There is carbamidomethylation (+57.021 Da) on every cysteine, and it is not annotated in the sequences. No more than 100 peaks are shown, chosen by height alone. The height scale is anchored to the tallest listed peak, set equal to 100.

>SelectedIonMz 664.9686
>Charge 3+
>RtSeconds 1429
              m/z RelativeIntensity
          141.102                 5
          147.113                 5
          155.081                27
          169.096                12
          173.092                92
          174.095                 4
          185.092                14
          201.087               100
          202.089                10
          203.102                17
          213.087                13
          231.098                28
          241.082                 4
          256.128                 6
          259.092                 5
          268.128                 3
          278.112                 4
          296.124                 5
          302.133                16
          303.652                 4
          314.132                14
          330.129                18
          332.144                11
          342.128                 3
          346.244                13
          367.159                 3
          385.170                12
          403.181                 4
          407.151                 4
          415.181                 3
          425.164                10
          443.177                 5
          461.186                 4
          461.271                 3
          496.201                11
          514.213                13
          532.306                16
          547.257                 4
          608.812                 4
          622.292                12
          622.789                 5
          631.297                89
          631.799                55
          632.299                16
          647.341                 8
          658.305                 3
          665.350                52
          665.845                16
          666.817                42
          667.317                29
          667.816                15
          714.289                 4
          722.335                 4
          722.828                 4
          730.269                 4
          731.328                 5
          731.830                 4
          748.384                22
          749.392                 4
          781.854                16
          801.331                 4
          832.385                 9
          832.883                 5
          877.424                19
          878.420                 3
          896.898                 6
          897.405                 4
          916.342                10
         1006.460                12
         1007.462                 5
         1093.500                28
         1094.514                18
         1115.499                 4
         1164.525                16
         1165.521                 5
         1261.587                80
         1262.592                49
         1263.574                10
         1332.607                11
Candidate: AEETTEAPASEETDADAKK - confident, 99%
Chemical formula: C80H129N21O38
Theoretical neutral mass: 1991.8807 Da
Error: +1.6 ppm
Matched intensity: 82%
Backbone bonds with an ion: 15 of 18
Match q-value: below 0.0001
Protein: Large ribosomal subunit protein bL17 (rplQ, A0A9R0NRD0)
Position in protein: 163-181
Protein's organism: Amycolatopsis mediterranei
Precursor neutral mass: 1991.884 Da
Fragment assignments:
mz,ion
201.087,b2
173.092,a2
631.297,y12++
1261.587,y12
631.799,y12++ M+1
1262.592,y12 M+1
666.817,y13++
667.317,y13++ M+1
1093.500,y10
231.098,int. ET
748.384,y7
877.424,y8
330.129,b3
203.102,int. TT
781.854,y15++
1164.525,y11
302.133,a3
632.299,y12++ M+2
532.306,y5
667.816,y13++ M+2
314.132,int. ETT-H2O
185.092,int. TT-H2O
346.244,y3
514.213,b5-H2O
213.087,int. ET-H2O
385.170,int. PASE
622.292,y12-H2O++
1006.460,y9
169.096,int. AP
332.144,int. ETT
202.089,b2 M+1
832.385,y16++
647.341,y6
896.898,y17++
256.128,int. PAS
141.102,int. AP-CO
1007.462,y9 M+1
832.883,y16++ M+1
259.092,int. EE
147.113,y1
1165.521,y11 M+1
622.789,y12-H2O++ M+1
403.181,int. TTEA
897.405,y17++ M+1
174.095,a2 M+1
722.828,y14-NH3++
714.289,b7-H2O
547.257,y10++
722.335,y14-H2O++
241.082,int. EE-H2O
461.186,int. EETT
749.392,y7 M+1
658.305,y13-NH3++
878.420,y8 M+1
461.271,y4

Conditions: Sample from Amycolatopsis mediterranei S699. Sample conditions: material: cells. Proteins were proteolysed with trypsin. Instrument used: Q Exactive.